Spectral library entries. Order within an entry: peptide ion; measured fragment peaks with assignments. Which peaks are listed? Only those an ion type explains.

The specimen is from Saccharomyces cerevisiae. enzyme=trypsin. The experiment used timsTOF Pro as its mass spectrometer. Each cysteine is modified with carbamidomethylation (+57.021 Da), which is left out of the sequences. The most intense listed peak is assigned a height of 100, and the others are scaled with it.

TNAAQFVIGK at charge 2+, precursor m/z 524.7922
204.130 [12][y2+]  216.096 [19][b2+]  271.139 [8][int. AAQ]
276.133 [5][int. QF]  287.134 [20][b3+]  317.219 [42][y3+]
341.147 [10][b4-NH3+]  358.171 [22][b4+]  375.200 [11][int. QFV]
416.284 [21][y4+]  418.205 [13][int. AAQF]  446.236 [7][int. AQFV]
486.232 [11][b5+]  515.789 [9][parent-H2O++]  516.276 [20][parent-NH3++]
563.354 [68][y5+]  615.280 [5][b6-H2O+]  616.271 [18][b6-NH3+]
633.296 [6][b6+]  674.388 [38][y6-NH3+]  691.410 [85][y6+]
715.333 [13][b7-NH3+]  732.367 [7][b7+]  762.451 [100][y7+]
833.487 [58][y8+]  930.499 [15][y9-NH3+]  1048.578 [20][parent+]
Match confidence: very strong